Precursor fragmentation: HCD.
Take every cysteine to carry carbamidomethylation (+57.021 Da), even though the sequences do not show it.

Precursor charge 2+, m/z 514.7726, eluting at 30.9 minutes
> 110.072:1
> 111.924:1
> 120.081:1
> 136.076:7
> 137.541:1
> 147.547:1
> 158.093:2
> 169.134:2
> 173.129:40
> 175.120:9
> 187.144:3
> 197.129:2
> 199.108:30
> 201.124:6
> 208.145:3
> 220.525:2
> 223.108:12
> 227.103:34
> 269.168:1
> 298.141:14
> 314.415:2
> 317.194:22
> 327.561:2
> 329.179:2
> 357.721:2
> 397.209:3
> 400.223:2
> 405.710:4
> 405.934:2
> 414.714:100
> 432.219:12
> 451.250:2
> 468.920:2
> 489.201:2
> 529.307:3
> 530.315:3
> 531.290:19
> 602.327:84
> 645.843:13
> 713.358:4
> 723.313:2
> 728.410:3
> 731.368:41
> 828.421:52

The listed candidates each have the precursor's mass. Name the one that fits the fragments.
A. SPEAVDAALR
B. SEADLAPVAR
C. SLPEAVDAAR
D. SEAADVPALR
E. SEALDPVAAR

C, SLPEAVDAAR.

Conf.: 0.99
Marked peaks: 175.12 -> y1 +R; 317.19 -> y3 +AA; 432.22 -> y4 +D; 531.29 -> y5 +V; 602.33 -> y6 +A; 731.37 -> y7 +E; 828.42 -> y8 +P; 414.71 -> y8^2; 201.12 -> b2 +SL; 158.09 -> y1-NH3; 713.36 -> y7-H2O; 405.71 -> y8-H2O^2; 173.13 -> a2; 199.11 -> int PE-CO; 227.10 -> int PE; 298.14 -> int PEA; 397.21 -> int PEAV